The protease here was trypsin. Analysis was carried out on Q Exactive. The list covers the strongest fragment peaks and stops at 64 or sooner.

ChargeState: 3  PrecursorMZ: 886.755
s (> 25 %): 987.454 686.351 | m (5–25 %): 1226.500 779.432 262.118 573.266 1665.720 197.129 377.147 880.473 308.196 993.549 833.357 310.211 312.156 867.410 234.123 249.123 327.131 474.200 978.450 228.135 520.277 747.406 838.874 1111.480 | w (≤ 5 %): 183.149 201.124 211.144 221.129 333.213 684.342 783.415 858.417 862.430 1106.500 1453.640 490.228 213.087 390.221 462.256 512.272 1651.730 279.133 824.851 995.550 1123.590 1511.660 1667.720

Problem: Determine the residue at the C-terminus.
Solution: Lysine, symbol K.

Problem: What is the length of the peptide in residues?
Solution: Residue count: 23.

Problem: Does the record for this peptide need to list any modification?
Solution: No, there is none to report.

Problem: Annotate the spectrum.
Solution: b6 (686.35), y10 (1226.50), b2 (262.12), b5 (573.27), y14 (1665.72), PV internal (197.13), b3 (377.15), b8 (880.47), LPP internal (308.20), b9 (993.55), y14²⁺ (833.36), PVL internal (310.21), DPV internal (312.16), y7 (867.41), a2 (234.12), PDN internal (327.13), b4 (474.20), y17-NH3²⁺ (978.45), NI internal (228.14), PPLPD internal (520.28), y9 (1111.48), LP-CO internal (183.15), LP internal (211.14), y3 (333.21), b7 (783.42), b8-H2O (862.43), y12 (1453.64), DP internal (213.09), y4 (462.26), y14-NH3²⁺ (824.85)

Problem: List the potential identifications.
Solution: NFDPVLPPLPDNIDEDFEEESVK
Conf.: 0.99

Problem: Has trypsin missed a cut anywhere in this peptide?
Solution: No missed cleavages.

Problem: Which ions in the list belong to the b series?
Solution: b2, b3, b4, b5, b6, b7, b8 and b9.

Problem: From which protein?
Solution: MAGUK p55 subfamily member 3 (Mpp3, O88910), residues 114 to 136.